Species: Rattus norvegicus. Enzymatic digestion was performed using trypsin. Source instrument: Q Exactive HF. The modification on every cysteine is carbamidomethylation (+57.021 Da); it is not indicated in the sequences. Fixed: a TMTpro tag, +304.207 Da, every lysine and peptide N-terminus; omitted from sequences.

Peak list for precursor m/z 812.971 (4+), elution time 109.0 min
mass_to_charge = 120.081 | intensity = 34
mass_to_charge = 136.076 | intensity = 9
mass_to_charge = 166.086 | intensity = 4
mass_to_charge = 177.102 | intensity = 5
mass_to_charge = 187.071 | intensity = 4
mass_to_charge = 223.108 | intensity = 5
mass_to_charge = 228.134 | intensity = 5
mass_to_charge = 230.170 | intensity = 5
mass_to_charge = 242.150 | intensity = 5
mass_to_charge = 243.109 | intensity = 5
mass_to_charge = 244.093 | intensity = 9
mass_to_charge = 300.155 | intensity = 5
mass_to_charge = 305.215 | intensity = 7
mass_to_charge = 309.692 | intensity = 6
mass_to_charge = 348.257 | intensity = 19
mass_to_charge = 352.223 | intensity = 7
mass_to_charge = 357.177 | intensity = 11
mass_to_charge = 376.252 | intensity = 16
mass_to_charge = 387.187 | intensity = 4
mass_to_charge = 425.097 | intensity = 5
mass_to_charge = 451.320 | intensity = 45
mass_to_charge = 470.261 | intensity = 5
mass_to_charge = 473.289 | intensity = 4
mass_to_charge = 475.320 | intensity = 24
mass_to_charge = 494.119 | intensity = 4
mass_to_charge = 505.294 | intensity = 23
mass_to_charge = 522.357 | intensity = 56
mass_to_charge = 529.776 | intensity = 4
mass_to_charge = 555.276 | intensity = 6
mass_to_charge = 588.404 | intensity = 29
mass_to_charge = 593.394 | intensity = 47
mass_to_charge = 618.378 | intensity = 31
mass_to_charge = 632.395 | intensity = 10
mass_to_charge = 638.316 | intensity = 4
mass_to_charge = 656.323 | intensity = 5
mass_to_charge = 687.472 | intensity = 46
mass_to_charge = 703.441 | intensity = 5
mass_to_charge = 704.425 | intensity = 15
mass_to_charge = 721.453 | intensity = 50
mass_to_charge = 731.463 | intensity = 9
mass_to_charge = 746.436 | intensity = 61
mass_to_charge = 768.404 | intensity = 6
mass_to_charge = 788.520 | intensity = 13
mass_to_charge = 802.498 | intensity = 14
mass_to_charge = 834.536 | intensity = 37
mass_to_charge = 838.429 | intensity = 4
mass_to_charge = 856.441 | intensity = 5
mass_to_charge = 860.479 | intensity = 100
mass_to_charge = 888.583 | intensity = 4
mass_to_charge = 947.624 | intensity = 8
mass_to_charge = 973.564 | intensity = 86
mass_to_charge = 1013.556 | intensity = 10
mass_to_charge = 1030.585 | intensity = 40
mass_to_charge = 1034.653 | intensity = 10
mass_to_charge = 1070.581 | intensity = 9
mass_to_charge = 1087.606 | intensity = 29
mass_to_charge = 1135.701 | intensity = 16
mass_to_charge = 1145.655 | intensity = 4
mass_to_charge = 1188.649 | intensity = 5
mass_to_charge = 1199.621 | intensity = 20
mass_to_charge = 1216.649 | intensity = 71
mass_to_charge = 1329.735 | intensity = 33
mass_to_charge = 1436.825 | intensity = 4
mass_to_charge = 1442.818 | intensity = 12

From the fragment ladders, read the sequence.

For the precursor at m/z 812.971 in charge state 4+, the neutral mass is 3247.855 Da.

y-ion series, C-terminus onward, starting at 19.018 (water plus a proton):
y1 451.320: +432.302 = K(+304.21)
y2 522.357: +71.037 = A
y3 593.394: +71.037 = A
y4 721.453: +128.059 = Q
y5 834.536: +113.083 = L/I
y6 947.624: +113.088 = L/I
y7 1034.653: +87.029 = S
y8 1135.701: +101.048 = T
y ion 1436.825: +301.124 = perhaps D + W (order unknown)
Final y -> MH+: 1812.04 = a stretch of undetermined residues

b ions: N-terminus first, starting mass one proton (1.007):
b1 376.252: +375.245 = A with the terminal +304.21
b2 505.294: +129.042 = E
b3 618.378: +113.084 = L/I
b4 746.436: +128.058 = Q
b5 860.479: +114.043 = N
b6 973.564: +113.085 = L/I
b7 1030.585: +57.021 = G
b8 1087.606: +57.021 = G
b9 1216.649: +129.043 = E
b10 1329.735: +113.086 = L/I
b11 1442.818: +113.083 = L/I

The complement of y 1436.825 lies 370.23 from b 1442.818: a stretch of undetermined residues

These steps get as far as AELQNLGGELL<370.23><301.124>TSLLQAAK, leaving the gaps open. Read L as L or I.

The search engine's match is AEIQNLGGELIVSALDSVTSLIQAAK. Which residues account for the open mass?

VSAL accounts for the 370.23 gap (calc. 370.222).
DSV accounts for the 301.124 gap (calc. 301.127).
Its calculated mass is 3247.852 Da, and the precursor gives 3247.855.

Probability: 99%
What each peak is: b5 at 860.479; b6 at 973.564; b9 at 1216.649; b4 at 746.436; y2 at 522.357; y4 at 721.453; y3 at 593.394; y1 at 451.320; b7 at 1030.585; y5 at 834.536; b10 at 1329.735; b3 at 618.378; b8 at 1087.606; b2 at 505.294; b9-17 at 1199.621; a1 at 348.257; y8 at 1135.701; b1 at 376.252; y4-17 at 704.425; b11 at 1442.818; int. LGGE at 357.177; y7 at 1034.653; b7-17 at 1013.556; int. GGE at 244.093; b8-17 at 1070.581; y6 at 947.624; cleaved tag at 305.215; int. NL at 228.134; y4-18 at 703.441; int. QN at 243.109; int. GEL at 300.155; int. IQ at 242.150; a9 at 1188.649; int. GE at 187.071; y11 at 1436.825; int. SALD at 387.187